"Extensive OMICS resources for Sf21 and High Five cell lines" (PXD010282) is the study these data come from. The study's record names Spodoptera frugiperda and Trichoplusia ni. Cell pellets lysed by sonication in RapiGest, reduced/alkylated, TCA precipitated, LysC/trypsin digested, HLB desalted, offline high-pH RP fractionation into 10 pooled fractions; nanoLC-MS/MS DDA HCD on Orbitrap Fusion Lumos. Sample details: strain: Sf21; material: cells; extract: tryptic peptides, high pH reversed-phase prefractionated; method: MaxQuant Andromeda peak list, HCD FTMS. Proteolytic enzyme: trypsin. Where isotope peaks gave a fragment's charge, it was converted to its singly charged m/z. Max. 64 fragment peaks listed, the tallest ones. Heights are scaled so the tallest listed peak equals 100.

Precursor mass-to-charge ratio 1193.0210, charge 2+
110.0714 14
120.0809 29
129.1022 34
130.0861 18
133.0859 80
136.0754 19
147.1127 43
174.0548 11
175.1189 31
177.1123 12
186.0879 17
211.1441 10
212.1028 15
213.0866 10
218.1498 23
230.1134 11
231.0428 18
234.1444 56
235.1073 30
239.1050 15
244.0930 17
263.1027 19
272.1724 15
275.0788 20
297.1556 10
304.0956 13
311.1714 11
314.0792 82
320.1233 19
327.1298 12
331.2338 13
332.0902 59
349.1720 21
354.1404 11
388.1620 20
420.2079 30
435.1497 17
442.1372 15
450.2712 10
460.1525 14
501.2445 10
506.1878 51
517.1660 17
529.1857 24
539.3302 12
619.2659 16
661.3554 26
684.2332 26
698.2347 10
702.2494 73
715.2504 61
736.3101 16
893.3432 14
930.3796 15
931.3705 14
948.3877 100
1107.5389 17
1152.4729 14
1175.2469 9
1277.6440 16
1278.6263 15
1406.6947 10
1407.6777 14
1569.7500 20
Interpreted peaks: 147.11 -> y1+ +K | 234.14 -> y2+ +S | 349.17 -> y3+ +N(deam) | 420.21 -> y4+ +A | 736.31 -> y7+ +NSD | 948.39 -> y9+ +PD | 1152.47 -> y11+ +GF | 263.10 -> b2+ +DF | 320.12 -> b3+ +G | 435.15 -> b4+ +D | 506.19 -> b5+ +A | 619.27 -> b6+ +I | 893.34 -> b8+ +NC(cam) | 129.10 -> y1-H2O+ | 130.09 -> y1-NH3+ | 930.38 -> y9-H2O+ | 931.37 -> y9-NH3+ | 235.11 -> a2+ | 244.09 -> int GDA | 327.13 -> int PDN | 388.16 -> int INC(cam) | 501.24 -> int INC(cam)I | 529.19 -> int PDNSD | 120.08 -> imm. F
Candidate: DFGDAINC(cam)ILNGFPDNSDAN(deam)SK (0.99)
Modifications: carbamidomethylation on C8 and deamidation on N20 | Calculated monoisotopic mass: 2384.0227 Da | Precursor error: +2.0 ppm | Cleavages seen: 13 of 21 | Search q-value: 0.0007 | Source protein: Fanconi anemia group I protein homolog isoform X1 (LOC118264521, A0A9R0F3L4) | Protein positions: 46-67 | Species: Spodoptera frugiperda | Neutral mass: 2384.027 Da | Residues whose order the peaks leave open: D1-F2, N7-C8, I9-N11, G12-F13, P14-D15, N16-D18